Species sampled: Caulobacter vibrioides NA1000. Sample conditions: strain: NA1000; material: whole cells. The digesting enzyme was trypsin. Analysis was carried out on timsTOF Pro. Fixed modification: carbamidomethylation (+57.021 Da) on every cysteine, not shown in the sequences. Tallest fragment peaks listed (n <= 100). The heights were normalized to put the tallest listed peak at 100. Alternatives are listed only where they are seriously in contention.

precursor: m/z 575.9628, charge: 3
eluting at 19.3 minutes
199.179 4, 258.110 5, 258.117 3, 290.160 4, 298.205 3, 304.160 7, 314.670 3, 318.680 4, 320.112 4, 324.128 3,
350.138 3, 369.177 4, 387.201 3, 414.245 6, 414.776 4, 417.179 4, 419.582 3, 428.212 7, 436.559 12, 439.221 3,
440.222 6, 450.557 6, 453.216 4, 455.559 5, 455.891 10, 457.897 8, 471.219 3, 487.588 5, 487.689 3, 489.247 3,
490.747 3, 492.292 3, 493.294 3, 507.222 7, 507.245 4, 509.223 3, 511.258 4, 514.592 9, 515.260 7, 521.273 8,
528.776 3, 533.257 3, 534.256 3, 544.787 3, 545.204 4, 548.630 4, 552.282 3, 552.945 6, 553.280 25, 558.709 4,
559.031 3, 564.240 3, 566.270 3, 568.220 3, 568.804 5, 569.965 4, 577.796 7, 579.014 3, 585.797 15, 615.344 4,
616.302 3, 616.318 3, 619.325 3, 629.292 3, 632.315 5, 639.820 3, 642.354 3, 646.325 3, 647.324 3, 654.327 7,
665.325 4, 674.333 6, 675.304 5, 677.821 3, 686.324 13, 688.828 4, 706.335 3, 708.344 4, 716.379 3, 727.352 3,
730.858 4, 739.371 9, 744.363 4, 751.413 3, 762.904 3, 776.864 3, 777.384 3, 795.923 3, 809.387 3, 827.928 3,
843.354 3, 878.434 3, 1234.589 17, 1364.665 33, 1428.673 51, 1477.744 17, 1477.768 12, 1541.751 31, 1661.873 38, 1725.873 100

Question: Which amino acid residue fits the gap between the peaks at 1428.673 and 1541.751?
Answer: The match is leucine or isoleucine (L/I): gap 113.078, residue mass 113.084.

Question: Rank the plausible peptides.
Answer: ALIGHEQVAAM(+15.99)REER
Reliability: 99%
Also possible: none

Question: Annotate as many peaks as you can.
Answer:
y2 304.16
int(EQVA) 428.21
y8^2 489.25
b5 492.29
y13^3 514.59
y9-CH4SO^2 521.27
y14^3 552.28
y9^2 553.28
parent-H2O^3 569.97
y11-CH4SO^2 654.33
y11-NH3^2 677.82
y11^2 686.32
y12-NH3^2 706.34
y14-CH4SO^2 795.92
y14^2 827.93
y10 1234.59
y12-CH4SO 1364.67
y12 1428.67
y13 1541.75
parent 1725.87